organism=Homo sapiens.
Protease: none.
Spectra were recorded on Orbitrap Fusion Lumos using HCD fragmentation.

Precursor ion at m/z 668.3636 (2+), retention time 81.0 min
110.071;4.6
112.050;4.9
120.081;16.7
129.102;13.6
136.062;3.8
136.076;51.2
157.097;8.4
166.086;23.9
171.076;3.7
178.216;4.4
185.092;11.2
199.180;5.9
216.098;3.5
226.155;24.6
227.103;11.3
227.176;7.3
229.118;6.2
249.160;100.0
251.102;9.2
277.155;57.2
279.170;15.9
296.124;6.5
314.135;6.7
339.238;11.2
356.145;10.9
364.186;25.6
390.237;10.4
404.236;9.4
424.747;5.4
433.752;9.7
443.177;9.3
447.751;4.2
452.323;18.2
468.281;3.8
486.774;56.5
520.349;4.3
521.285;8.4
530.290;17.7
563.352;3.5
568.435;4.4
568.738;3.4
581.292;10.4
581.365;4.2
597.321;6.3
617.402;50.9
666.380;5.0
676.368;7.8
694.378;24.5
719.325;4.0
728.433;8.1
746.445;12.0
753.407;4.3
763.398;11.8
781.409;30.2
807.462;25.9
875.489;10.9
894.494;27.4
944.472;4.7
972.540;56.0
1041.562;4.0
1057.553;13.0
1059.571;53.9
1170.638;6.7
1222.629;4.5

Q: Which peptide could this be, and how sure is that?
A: LYSPEEPKILF 0.99

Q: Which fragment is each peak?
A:
- 166.086: y1
- 279.170: y2
- 520.349: y4
- 617.402: y5
- 746.445: y6
- 875.489: y7
- 972.540: y8
- 486.774: y8++
- 1059.571: y9
- 530.290: y9++
- 1222.629: y10
- 277.155: b2
- 364.186: b3
- 719.325: b6
- 944.472: b8
- 1057.553: b9
- 1170.638: b10
- 728.433: y6-H2O
- 1041.562: y9-H2O
- 521.285: y9-H2O++
- 249.160: a2
- 157.097: int SP-CO
- 185.092: int SP
- 199.180: int IL-CO
- 226.155: int PK
- 227.103: int PE
- 227.176: int IL
- 251.102: int YS
- 296.124: int SPE-H2O
- 314.135: int SPE
- 339.238: int PKI
- 356.145: int PEE
- 443.177: int SPEE
- 452.323: int PKIL
- 468.281: int EPKI
- 581.292: int PEEPK
- 694.378: int PEEPKI
- 120.081: immonium F
- 136.076: immonium Y

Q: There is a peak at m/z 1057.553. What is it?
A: m/z 1057.553 is assigned as b9, that is, the first 9 residues (LYSPEEPKI), charge 1+.

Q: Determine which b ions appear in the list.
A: b2, b3, b6, b8, b9 and b10.